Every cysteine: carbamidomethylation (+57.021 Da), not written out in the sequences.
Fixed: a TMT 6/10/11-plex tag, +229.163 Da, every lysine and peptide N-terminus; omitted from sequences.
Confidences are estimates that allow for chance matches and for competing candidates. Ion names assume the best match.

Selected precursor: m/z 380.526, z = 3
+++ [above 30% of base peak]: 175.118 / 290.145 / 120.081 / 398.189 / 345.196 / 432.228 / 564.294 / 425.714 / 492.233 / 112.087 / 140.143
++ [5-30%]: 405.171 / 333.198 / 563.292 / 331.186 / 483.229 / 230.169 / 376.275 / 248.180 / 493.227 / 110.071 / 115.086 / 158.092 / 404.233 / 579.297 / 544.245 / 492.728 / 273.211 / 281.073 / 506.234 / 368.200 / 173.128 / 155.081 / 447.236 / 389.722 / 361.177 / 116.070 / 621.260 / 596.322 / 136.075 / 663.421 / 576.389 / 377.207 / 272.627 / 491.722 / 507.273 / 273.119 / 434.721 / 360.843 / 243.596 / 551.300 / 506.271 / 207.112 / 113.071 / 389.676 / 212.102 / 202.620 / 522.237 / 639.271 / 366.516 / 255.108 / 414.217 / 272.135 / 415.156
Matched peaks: {"imm. R-NH3": 112.09, "imm. F": 120.08, "y1-NH3": 158.09, "y1": 175.12, "whole tag": 230.17, "y2-H2O": 272.14, "y4-NH3^2": 272.63, "y2-NH3": 273.12, "y2": 290.15, "b1": 345.20, "b4^2": 368.20, "y6-NH3^2": 389.68, "y6^2": 398.19, "a2": 404.23, "y3": 405.17, "b2-H2O": 414.22, "b5^2": 425.71, "b2": 432.23, "b6^2": 483.23, "internal SFRD": 506.23, "y4-NH3": 544.25, "a3": 551.30, "b3": 579.30}
First choice: DSFRDDR (confidence 99%)
Modifications: only the fixed ones
Calculated mass: 1138.5570 Da
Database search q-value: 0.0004
Species: Danio rerio
Neutral mass: 1138.556 Da
Residues the ladder does not order: none

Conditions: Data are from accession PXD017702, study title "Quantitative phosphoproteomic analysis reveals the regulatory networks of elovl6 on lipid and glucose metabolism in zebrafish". Sampled organism(s): Danio rerio. Experimental condition: material: liver; extract: IMAC phosphopeptide enrichment; tmt mix: wild type and elovl6 knockout livers. Peptides were produced with trypsin as the protease. Mass spectrometer: Q Exactive Plus. Fragmentation method: HCD.